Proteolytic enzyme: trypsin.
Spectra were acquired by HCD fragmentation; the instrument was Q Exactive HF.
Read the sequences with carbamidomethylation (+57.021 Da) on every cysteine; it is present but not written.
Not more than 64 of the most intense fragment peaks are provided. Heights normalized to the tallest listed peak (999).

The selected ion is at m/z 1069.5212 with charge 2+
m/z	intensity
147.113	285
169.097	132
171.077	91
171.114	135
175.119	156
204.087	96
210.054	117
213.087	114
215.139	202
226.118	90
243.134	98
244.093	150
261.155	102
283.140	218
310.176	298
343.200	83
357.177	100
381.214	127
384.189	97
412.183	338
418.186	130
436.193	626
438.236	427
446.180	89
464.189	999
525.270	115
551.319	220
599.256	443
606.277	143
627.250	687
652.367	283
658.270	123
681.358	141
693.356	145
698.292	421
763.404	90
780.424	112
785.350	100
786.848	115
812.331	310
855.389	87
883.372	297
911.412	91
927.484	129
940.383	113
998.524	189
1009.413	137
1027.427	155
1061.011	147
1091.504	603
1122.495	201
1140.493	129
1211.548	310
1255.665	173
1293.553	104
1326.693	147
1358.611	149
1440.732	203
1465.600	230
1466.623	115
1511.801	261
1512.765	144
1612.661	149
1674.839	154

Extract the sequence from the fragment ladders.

In neutral form, the 2+ precursor at m/z 1069.5212 has a mass of 2137.028 Da.

y ions in order from the C-terminus, measured from water plus a proton (19.018):
y1 147.113: +128.095 = K
y2 310.176: +163.063 = Y
y3 381.214: +71.038 = A
y4 438.236: +57.022 = G
y5 551.319: +113.083 = L/I
y6 652.367: +101.048 = T
y7 780.424: +128.057 = Q
y8 927.484: +147.060 = F
y9 998.524: +71.040 = A
y? 1255.665: +257.141 = possibly E + K, or R + T (order not shown)
y? 1326.693: +71.028 = A
y? 1440.732: +114.039 = N
y? 1674.839: +234.107 = possibly A + Y, or F + S, or H + P (order not shown)
Interval from the last y ion to the full peptide (MH+): 463.20 = a stretch of undetermined residues

With a proton (1.007) as the starting point, the b ladder from the N-terminus reads:
b? 464.189: +463.182 = a stretch of undetermined residues
b? 627.250: +163.061 = Y
b? 698.292: +71.042 = A
b? 812.331: +114.039 = N
b? 883.372: +71.041 = A
b? 940.383: +57.011 = G
b? 1027.427: +87.044 = S
b? 1140.493: +113.066 = L/I
b? 1211.548: +71.055 = A
b? 1358.611: +147.063 = F

Combined: [463.182]YANAGSLAFQTLGAYK. These steps give only the mass of each gap. Any L could be I.

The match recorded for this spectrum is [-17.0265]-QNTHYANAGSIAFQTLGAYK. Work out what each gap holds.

Gap 463.182 -> [-17.0265]-QNTH (463.182)
Calculated mass 2137.023 Da; observed 2137.028 Da.

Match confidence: near certain, 99%
Labelled peaks:
147.113: y1
310.176: y2
381.214: y3
438.236: y4
551.319: y5
652.367: y6
780.424: y7
927.484: y8
998.524: y9
1255.665: y12
1326.693: y13
1440.732: y14
1511.801: y15
1674.839: y16
464.189: b4
627.250: b5
698.292: b6
812.331: b7
883.372: b8
940.383: b9
1027.427: b10
1140.493: b11
1211.548: b12
606.277: b12++
1358.611: b13
763.404: y7-NH3
446.180: b4-H2O
1009.413: b10-H2O
1122.495: b11-H2O
785.350: b15-H2O++
436.193: a4
599.256: a5
1061.011: precursor-NH3++
171.114: internal LG
215.139: internal TL
343.200: internal QTL